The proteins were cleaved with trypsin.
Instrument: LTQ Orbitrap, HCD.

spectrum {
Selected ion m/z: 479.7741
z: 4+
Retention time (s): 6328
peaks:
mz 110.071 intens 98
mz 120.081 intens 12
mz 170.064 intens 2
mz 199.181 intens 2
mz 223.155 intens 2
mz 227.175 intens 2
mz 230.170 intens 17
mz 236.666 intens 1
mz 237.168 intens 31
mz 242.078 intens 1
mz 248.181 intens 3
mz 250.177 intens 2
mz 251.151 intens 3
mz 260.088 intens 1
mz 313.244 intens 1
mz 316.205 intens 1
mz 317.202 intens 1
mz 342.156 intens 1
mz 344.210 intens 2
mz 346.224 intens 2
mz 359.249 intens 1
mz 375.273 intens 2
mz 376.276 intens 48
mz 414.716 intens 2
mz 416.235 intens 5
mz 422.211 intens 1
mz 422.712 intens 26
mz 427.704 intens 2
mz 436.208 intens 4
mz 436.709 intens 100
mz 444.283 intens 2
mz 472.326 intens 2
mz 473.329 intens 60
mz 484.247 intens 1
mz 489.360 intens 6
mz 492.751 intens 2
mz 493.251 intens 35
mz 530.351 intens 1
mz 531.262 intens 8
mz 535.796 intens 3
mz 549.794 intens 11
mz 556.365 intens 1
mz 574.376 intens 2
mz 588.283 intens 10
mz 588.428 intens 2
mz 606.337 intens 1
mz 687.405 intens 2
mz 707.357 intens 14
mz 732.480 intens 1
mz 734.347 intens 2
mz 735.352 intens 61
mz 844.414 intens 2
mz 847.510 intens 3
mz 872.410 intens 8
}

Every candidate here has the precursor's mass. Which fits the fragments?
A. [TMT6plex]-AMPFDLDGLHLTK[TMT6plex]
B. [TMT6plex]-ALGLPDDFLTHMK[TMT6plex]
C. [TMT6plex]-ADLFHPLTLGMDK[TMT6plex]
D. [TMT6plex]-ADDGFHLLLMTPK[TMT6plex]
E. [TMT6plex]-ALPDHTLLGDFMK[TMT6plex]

Answer D: [TMT6plex]-ADDGFHLLLMTPK[TMT6plex].

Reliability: 99%
Peak assignments:
H immonium 110.07
F immonium 120.08
int. LL-CO 199.18
int. HL-CO 223.16
int. LL 227.18
tag ion 230.17
y(2)++ 237.17
int. HL 251.15
int. GFH 342.16
y(4)-H2O++ 344.21
y(1)-NH3+ 359.25
y(1)+ 376.28
b(2)+ 416.24
b(6)-H2O++ 427.70
b(6)++ 436.71
y(2)+ 473.33
b(7)-H2O++ 484.25
b(7)++ 493.25
b(3)+ 531.26
b(8)++ 549.79
y(3)-H2O+ 556.37
y(3)+ 574.38
b(4)+ 588.28
b(9)++ 606.34
y(4)-H2O+ 687.41
a(5)+ 707.36
b(5)+ 735.35
a(6)+ 844.41
b(6)+ 872.41